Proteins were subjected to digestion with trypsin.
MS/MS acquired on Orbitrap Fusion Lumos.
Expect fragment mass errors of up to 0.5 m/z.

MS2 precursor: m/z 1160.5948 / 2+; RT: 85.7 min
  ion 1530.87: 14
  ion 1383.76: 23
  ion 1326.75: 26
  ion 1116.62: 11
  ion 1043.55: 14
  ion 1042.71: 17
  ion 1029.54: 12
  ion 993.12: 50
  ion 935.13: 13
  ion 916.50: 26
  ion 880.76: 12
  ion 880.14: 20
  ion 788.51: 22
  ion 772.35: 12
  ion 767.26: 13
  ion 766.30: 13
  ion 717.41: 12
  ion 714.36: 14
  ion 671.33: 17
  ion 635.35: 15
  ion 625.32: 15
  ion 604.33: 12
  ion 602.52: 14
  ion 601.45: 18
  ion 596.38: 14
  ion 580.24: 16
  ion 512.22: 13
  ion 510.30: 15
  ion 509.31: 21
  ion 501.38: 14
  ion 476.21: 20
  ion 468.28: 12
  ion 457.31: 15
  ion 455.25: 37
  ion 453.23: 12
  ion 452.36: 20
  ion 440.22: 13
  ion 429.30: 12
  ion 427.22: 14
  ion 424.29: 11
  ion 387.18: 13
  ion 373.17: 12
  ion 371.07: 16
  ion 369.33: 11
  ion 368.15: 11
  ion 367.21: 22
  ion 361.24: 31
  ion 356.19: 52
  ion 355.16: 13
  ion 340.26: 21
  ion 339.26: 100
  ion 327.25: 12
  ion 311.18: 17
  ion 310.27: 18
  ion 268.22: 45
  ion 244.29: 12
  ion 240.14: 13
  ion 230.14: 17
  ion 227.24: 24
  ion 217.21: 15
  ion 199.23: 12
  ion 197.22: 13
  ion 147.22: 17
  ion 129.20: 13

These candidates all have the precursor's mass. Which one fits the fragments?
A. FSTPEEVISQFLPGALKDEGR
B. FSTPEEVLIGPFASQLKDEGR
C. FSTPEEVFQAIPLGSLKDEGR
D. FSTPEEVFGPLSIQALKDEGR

D. How many b and y ions does each candidate match? 11 for A, 9 for B, 10 for C and 15 for D.

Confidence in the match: 0.99
Fragment annotation: 361.24 is y3; 476.21 is y4; 604.33 is y5; 717.41 is y6; 788.51 is y7; 916.50 is y8; 1029.54 is y9; 1116.62 is y10; 1326.75 is y12; 1383.76 is y13; 1530.87 is y14; 880.14 is y16(2+); 993.12 is y18(2+); 217.21 is b2-H2O; 772.35 is b7-H2O